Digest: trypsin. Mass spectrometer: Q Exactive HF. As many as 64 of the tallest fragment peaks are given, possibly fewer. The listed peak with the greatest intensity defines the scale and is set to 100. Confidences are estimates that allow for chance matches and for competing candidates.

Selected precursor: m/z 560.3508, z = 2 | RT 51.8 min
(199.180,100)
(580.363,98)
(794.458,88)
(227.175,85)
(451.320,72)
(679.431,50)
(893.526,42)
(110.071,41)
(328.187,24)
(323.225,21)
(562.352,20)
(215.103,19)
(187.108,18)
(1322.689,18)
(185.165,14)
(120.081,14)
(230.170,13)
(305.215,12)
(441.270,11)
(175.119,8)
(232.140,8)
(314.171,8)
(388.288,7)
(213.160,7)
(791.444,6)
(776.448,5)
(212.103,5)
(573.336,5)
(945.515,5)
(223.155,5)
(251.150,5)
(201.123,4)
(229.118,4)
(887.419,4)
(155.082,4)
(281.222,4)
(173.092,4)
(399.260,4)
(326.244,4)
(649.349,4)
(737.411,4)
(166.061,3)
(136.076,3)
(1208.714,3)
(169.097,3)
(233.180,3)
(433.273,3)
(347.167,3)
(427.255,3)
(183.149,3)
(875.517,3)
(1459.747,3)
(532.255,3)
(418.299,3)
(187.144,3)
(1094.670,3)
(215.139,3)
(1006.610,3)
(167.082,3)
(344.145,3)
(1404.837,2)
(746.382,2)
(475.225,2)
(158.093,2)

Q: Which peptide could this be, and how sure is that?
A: ILVDVEK[TMTpro], 0.99

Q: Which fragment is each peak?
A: internal-LV-CO (185.165), internal-VD-CO (187.108), a2 (199.180), internal-VE-CO (201.123), internal-LV (213.160), internal-VD (215.103), b2 (227.175), internal-VE (229.118), intact tag (305.215), internal-VDV (314.171), b3 (326.244), internal-LVD (328.187), internal-DVE (344.145), internal-LVDV (427.255), b4 (441.270), y1 (451.320), y2-H2O (562.352), y2 (580.363), y3 (679.431), y4-H2O (776.448), y4 (794.458), y5-H2O (875.517), y5 (893.526), y6 (1006.610)

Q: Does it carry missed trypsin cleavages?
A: None.

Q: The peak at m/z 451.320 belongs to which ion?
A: m/z 451.320 is y1: the last residue (K), charge 1+.